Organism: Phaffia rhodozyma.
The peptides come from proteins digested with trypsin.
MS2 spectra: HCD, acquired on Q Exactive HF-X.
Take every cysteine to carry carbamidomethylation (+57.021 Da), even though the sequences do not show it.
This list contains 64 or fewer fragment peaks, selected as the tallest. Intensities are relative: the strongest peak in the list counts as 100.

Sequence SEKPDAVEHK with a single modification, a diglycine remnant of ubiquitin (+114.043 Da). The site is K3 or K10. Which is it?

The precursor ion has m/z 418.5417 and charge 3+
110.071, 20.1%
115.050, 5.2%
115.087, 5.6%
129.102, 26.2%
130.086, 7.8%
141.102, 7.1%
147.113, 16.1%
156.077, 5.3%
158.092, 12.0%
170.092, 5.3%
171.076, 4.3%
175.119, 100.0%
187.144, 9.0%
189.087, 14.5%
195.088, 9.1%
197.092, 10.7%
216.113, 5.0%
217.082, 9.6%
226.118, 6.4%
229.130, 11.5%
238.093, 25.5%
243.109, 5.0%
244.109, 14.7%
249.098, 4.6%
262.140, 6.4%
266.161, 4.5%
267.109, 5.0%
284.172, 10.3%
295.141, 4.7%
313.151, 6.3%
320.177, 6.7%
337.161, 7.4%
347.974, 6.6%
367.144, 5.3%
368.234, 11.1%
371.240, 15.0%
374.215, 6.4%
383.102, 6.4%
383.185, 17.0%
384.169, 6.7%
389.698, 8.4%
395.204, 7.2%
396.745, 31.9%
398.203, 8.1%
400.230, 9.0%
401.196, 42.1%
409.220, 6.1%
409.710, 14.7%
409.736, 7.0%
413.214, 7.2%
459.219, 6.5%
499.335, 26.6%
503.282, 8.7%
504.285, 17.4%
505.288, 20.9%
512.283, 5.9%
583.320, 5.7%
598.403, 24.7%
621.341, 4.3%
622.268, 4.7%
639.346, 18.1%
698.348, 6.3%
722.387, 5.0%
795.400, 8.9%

Agreement with y1 at 147.113, y2 at 284.172 and y7 at 795.400 is found for K3 but not for K10. It is on K3, making the peptide SEK(+114.04)PDAVEHK.

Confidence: almost certain
Ions assigned: 129.102 (y1-H2O), 110.071 (imm. H), 147.113 (y1), 189.087 (a2), 284.172 (y2), 217.082 (b2), 795.400 (y7), 398.203 (y7++), 130.086 (y1-NH3), 413.214 (y3), 395.204 (y3-H2O), 459.219 (b3), 698.348 (y6), 512.283 (y4), 583.320 (y5), 266.161 (y2-H2O)